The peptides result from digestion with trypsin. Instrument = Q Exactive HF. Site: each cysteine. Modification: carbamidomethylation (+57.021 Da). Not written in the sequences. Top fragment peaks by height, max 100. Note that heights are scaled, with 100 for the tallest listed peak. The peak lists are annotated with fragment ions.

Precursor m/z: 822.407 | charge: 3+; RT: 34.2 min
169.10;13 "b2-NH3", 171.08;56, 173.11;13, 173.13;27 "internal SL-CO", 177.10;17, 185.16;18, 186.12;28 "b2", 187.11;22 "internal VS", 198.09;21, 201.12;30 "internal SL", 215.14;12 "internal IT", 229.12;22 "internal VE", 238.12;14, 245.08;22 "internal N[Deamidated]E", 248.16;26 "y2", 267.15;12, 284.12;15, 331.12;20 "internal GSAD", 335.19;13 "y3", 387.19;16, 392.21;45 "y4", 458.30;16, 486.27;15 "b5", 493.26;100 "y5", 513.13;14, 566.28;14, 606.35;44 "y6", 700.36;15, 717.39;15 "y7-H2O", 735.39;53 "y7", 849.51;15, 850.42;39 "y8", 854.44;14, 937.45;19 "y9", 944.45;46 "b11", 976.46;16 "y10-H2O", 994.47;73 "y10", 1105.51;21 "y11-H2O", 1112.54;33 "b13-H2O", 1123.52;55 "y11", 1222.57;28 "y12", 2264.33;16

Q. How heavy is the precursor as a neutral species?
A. 2464.199 Da, obtained as 3 × (m/z − 1.00728).

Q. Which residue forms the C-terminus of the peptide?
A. K (lysine).

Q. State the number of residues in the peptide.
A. A total of 26 residues.

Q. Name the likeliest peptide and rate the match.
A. GKTAQGAGSADVSLVEGSN[Deamidated]EITGSTK
Probability: 0.99

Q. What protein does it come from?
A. Matrix extracellular phosphoglycoprotein (Mepe, Q9ES02, Rattus norvegicus), residues 242 to 267.